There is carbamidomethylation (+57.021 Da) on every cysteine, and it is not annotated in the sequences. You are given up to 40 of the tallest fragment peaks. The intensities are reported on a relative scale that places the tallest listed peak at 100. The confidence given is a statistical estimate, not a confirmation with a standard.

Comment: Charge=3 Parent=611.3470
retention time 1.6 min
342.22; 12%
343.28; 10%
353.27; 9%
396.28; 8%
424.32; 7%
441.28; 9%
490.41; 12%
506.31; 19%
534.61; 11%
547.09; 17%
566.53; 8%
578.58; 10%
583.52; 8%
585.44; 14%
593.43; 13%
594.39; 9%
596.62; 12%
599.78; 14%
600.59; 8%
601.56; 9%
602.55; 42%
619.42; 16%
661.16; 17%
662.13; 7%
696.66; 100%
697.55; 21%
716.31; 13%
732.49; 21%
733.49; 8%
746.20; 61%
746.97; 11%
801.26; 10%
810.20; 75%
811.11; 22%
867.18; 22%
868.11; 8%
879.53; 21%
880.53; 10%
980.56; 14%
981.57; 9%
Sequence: VNQVAEVLQLAHLLER 99%
PTMs: none; Bonds covered: 9 of 15; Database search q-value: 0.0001
Labelled peaks:
696.66  y12(2+)
810.20  y14(2+)
746.20  y13(2+)
867.18  y15(2+)
661.16  y11(2+)
547.09  y9(2+)
596.62  y10(2+)
490.41  y8(2+)
342.22  b3
578.58  y15(3+)
441.28  b4
583.52  b11(2+)
424.32  b4-NH3

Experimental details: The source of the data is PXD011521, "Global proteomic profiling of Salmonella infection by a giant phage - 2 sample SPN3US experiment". Enzyme: trypsin. Spectra were acquired on LTQ Orbitrap Velos. Expect fragment mass errors of up to 0.5 m/z.